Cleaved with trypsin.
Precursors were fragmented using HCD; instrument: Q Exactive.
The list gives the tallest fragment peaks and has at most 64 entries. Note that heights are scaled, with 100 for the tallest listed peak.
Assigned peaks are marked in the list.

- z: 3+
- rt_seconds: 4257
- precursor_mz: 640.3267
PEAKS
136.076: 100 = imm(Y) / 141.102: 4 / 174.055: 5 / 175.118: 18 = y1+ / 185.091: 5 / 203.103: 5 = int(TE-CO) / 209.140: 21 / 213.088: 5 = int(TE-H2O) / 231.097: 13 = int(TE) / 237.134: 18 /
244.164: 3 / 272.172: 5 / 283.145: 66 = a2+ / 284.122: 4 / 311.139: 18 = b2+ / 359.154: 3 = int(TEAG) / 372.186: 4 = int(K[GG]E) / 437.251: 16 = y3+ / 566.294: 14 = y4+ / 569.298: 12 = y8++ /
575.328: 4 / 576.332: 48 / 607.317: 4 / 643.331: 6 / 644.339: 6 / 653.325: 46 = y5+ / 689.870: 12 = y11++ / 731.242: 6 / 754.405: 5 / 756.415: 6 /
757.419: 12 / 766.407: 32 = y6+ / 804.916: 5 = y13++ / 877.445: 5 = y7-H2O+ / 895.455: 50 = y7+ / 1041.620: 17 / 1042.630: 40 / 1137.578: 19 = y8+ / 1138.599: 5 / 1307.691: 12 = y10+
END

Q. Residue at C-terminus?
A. R (arginine).

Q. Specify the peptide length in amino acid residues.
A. Number of residues: 15.

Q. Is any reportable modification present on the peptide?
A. Yes - a diglycine remnant of ubiquitin on K8.

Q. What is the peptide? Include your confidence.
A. YFTEAGLK[GG]ELSEYVR
Posterior probability: 0.90
Close rivals: n/a

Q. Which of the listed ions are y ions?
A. y1, y3, y4, y5, y6, y7, y8, y10, y11 and y13.